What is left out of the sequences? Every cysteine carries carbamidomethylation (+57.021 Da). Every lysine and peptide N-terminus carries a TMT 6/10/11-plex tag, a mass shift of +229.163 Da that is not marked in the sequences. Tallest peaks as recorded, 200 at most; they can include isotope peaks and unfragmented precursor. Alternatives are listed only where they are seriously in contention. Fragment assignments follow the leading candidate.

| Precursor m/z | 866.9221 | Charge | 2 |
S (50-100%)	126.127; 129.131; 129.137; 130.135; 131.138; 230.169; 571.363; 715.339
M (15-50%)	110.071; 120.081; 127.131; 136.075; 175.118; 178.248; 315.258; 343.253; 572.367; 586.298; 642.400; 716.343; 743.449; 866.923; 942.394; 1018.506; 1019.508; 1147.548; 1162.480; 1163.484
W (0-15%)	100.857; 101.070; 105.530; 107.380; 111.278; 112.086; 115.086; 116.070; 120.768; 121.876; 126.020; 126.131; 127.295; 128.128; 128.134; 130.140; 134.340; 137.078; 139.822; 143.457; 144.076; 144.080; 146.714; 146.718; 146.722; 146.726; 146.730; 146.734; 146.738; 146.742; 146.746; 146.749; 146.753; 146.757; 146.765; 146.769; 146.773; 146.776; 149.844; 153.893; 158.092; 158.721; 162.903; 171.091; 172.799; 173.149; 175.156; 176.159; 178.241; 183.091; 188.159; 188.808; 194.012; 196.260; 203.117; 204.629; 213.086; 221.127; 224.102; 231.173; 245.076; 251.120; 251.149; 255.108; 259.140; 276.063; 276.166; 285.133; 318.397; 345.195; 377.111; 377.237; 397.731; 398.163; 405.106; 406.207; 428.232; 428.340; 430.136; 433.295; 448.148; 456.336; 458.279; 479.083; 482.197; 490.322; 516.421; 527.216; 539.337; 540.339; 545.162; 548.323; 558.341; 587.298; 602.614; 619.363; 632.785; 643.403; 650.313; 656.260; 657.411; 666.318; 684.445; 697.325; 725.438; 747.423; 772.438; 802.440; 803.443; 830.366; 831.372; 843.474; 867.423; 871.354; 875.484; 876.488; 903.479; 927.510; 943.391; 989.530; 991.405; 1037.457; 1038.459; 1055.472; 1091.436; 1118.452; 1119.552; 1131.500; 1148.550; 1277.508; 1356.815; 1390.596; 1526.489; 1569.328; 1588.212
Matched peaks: imm. R-NH3 = 112.086, imm. F = 120.081, tag reporter = 126.127, tag reporter = 126.131, tag reporter = 127.131, tag reporter = 128.128, tag reporter = 128.134, tag reporter = 129.131, tag reporter = 129.137, tag reporter = 130.135, tag reporter = 130.140, tag reporter = 131.138, imm. Y = 136.075, imm. Y iso1 = 137.078, y1-NH3 = 158.092, y1 = 175.118, intact tag = 230.169, intact tag iso1 = 231.173, internal DE = 245.076, y2-NH3 = 259.140, internal CD = 276.063, y2 = 276.166, a1 = 315.258, b1 = 343.253, internal TCD = 377.111, internal CDE = 405.106, y3-NH3 = 406.207, a2 = 428.340, internal N[+0.9840]ATC = 448.148, b2 = 456.336, b3 = 571.363, b3 iso1 = 572.367, y4 = 586.298, y4 iso1 = 587.298, b4 = 642.400, b4 iso1 = 643.403, y5-H2O = 697.325, y5 = 715.339, y5 iso1 = 716.343, b5-H2O = 725.438, b5 = 743.449, y6 = 830.366, y6 iso1 = 831.372, precursor++ = 866.923, precursor++ iso1 = 867.423, a6 = 875.484, a6 iso1 = 876.488, b6 = 903.479, b7 = 1018.506, b7 iso1 = 1019.508, y8 = 1091.436, a8 = 1119.552, b8 = 1147.548, b8 iso1 = 1148.550, y9 = 1162.480, y9 iso1 = 1163.484, y10 = 1277.508, y11 = 1390.596
What it could be:
#1 LLN[+0.9840]ATCDEYFTR, 99%
Backbone bonds with an ion: 10 of 11
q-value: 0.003
Precursor neutral mass: 1731.830 Da

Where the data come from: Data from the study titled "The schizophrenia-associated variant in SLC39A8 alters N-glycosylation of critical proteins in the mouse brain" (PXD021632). The study asks whether the schizophrenia-associated A391T variant of the manganese transporter SLC39A8 changes protein N-glycosylation in the brain, using homozygous knock-in mice compared with wild type. Cortex N-glycopeptides from several mice were enriched, TMT-labelled, pooled and fractionated by high-pH reversed phase. These runs are fractions of one multiplexed pool. Sample details: organism: Mus musculus; material: cerebral cortex; time: adult; extract: N-glycopeptides (HILIC and multi-lectin enrichment, PNGase F deglycosylated); fraction: 8. Enzyme used for proteolysis: trypsin. Data were collected with HCD fragmentation on Orbitrap Fusion Lumos.